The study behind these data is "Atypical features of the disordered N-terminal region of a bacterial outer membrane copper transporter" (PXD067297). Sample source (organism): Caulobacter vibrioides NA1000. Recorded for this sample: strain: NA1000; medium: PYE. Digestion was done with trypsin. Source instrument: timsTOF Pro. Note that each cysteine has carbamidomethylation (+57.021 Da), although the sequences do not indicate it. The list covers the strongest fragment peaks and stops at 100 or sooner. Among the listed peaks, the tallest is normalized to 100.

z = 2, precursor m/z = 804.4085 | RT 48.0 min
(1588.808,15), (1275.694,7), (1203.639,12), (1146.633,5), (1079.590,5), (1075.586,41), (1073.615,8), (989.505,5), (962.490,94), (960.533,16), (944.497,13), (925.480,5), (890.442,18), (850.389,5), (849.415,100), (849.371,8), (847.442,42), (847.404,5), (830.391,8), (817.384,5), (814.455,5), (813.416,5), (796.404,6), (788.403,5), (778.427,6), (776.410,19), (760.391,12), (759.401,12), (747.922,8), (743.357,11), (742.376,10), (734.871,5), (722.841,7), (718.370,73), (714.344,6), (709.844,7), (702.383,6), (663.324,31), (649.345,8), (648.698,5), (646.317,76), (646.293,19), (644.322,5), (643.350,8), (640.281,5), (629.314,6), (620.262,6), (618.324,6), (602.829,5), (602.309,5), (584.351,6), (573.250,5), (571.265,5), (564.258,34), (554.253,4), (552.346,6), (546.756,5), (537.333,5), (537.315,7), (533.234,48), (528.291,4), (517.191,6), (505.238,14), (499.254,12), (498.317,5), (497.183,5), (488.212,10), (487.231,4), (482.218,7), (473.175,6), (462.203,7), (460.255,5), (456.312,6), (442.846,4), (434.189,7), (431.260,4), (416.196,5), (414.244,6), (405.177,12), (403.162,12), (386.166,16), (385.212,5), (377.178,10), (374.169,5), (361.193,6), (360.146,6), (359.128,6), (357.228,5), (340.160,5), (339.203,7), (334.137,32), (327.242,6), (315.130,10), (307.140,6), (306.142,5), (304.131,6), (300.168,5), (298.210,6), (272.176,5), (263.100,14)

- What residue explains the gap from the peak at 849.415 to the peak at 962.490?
  That is a gap of 113.075, so it matches leucine or isoleucine (L/I) (residue mass 113.084).

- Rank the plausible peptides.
  FDAAGAILMASENAVK, 99%

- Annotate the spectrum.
  431.260 y4; 718.370 y7; 849.415 y8; 962.490 y9; 1075.586 y10; 1146.633 y11; 1203.639 y12; 263.100 b2; 334.137 b3; 405.177 b4; 462.203 b5; 533.234 b6; 646.317 b7; 759.401 b8; 890.442 b9; 629.314 y6-H2O; 944.497 y9-H2O; 306.142 a3; 377.178 a4; 505.238 a6; 618.324 a7; 298.210 int. AIL; 315.130 int. ENA
Looks chimeric with: MTGQDLLALVQTCR (2+), giving 564.258 y4; 663.324 y5; 776.410 y6; 847.442 y7; 960.533 y8; 1073.615 y9